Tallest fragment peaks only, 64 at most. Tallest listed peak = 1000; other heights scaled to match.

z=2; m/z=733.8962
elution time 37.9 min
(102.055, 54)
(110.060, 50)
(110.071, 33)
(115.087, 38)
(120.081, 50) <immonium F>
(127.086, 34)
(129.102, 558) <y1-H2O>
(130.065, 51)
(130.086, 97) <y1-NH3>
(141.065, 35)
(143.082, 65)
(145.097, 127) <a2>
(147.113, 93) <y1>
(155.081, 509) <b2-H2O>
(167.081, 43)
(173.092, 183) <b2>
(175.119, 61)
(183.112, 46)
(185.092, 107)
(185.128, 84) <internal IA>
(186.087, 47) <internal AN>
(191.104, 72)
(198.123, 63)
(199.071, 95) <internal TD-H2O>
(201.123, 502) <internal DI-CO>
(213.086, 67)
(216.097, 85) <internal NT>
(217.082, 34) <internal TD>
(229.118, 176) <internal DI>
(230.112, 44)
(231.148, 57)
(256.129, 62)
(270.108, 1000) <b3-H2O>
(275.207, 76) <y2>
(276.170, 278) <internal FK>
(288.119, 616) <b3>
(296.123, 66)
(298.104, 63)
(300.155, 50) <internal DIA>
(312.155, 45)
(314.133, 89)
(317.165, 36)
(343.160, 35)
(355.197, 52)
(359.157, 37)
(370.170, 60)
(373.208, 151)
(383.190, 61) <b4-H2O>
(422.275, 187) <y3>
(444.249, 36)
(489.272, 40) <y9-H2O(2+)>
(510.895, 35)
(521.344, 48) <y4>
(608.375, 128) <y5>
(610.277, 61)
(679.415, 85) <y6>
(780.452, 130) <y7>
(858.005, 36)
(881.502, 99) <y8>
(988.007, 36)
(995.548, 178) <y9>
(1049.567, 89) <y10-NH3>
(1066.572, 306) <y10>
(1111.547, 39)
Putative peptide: ATDIANTTASVFKK [secure, 99%]
Mods: none; Calculated monoisotopic mass: 1465.7777 Da; Precursor error: +0.1 ppm; Explained intensity: 76%; Bonds covered: 12 of 13; Measured neutral mass: 1465.778 Da

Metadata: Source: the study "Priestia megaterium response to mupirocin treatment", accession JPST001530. Material from Priestia megaterium NBRC 15308 = ATCC 14581 was analysed. Experimental condition: strain: NBRC 15308 (ATCC 14581). The enzyme used for digestion was trypsin. Spectra from Q Exactive.